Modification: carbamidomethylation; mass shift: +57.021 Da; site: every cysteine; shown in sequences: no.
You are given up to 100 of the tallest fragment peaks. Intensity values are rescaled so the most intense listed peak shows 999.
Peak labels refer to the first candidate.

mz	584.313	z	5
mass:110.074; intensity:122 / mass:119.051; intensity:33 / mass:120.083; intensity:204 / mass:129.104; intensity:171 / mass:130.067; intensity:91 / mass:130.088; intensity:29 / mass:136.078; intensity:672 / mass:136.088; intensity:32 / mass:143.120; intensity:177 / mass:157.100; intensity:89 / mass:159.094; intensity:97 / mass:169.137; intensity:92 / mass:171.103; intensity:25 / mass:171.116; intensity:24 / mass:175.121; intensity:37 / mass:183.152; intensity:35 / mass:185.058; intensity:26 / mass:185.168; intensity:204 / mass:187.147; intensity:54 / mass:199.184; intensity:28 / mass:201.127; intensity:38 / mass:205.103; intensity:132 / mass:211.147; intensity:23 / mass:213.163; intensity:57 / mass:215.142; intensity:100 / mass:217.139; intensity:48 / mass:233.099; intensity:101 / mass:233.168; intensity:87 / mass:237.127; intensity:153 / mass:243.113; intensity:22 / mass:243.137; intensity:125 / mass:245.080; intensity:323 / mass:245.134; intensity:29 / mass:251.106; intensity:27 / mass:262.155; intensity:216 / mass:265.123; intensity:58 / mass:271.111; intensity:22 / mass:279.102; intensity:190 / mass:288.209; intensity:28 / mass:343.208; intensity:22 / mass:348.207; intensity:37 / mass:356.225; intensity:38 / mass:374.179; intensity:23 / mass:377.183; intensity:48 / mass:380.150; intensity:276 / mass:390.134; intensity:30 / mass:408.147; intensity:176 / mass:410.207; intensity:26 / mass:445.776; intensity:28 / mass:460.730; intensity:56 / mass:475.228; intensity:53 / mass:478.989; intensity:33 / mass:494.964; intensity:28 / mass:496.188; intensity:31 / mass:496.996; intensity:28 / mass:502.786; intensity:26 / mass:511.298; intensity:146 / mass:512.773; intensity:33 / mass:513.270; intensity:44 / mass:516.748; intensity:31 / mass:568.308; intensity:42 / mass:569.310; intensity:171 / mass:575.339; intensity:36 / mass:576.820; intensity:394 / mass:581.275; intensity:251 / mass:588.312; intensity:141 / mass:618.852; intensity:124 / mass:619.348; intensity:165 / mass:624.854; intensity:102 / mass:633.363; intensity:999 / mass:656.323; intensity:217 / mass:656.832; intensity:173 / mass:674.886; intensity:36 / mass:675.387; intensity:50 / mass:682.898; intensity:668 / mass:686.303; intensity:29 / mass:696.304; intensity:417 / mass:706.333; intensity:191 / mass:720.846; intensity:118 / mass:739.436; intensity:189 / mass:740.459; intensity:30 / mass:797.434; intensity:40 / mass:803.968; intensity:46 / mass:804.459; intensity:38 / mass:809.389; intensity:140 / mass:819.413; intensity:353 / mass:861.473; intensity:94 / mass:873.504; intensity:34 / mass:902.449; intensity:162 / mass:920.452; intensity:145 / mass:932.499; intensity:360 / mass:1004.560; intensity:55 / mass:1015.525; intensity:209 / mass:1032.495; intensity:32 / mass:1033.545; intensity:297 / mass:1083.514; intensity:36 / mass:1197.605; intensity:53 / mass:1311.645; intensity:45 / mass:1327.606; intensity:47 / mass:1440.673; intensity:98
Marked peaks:
  633.363 y10++
  136.078 imm(Y)
  682.898 y11++
  576.820 y9++
  932.499 b8
  819.413 b7
  245.080 int ED
  1033.545 b9
  380.150 int TYD
  656.323 b11++
  1015.525 b9-H2O
  185.168 int LV-CO
  120.083 imm(F)
  279.102 int YD
  739.436 y12++
  408.147 int YDE
  129.104 y1-H2O
  237.127 int TY-CO
  511.298 y8++
  243.137 int EL
  110.074 imm(H)
  720.846 b12++
  624.854 y10-NH3++
  215.142 int IT
  1440.673 b12
  861.473 y14++
  265.123 int TY
  213.163 int LV
  1004.560 y8-NH3
  187.147 int IT-CO
  1197.605 b20-NH3++
  217.139 int LM-CO
  803.968 y13++
  1311.645 b11
  568.308 y9-NH3++
  348.207 int PIH
  575.339 b5
  183.152 a2
  496.188 int HNED
  390.134 int YDE-H2O
  130.088 y1-NH3
  245.134 int LM
  445.776 y7++
  251.106 int YD-CO
  502.786 y8-NH3++
  410.207 b7++
  211.147 b2
  343.208 y3-NH3
Assignment: IPIHNEDITYDELVLMMQRVFRGK (99%)
PTMs: none | Share of listed intensity explained: 65% | Protein match: Protein TFG (TFG, Q92734) | Location: 24-47 | Precursor neutral mass: 2916.529 Da | Stretches of unproven order: I1-P2, I3-N5, E6-D7, Q18-K24

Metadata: Taxonomy: Homo sapiens. The proteins had been digested by trypsin. Note that fragmentation was by HCD.